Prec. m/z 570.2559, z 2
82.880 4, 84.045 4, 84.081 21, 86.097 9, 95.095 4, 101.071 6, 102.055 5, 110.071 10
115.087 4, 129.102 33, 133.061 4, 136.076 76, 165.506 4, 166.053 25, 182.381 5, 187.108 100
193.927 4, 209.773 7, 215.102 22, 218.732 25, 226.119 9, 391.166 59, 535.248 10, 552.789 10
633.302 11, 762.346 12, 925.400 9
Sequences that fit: {"DVYEKNPQM(ox)": "very high"}
Mods: oxidation on M9 | Intensity explained: 75% | Bonds covered: 5 of 8 | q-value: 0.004 | Protein: Formin-binding protein 1-like (FNBP1L, Q5T0N5) | Species: Homo sapiens | Neutral mass: 1138.497 Da
Marked peaks: 166.05 y1; 391.17 y3; 633.30 y5; 762.35 y6; 925.40 y7; 215.10 b2; 187.11 a2; 226.12 internal PQ; 535.25 internal YEKN; 84.05 imm E-H2O; 84.08 imm K-NH3; 101.07 imm Q; 102.06 imm E; 136.08 imm Y

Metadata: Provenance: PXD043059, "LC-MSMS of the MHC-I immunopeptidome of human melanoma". This one is from Homo sapiens. Recorded for this sample: extract: MHC class I immunoprecipitated peptides. Take into account that no protease digestion was applied to these peptides. Which instrument? orbitrap.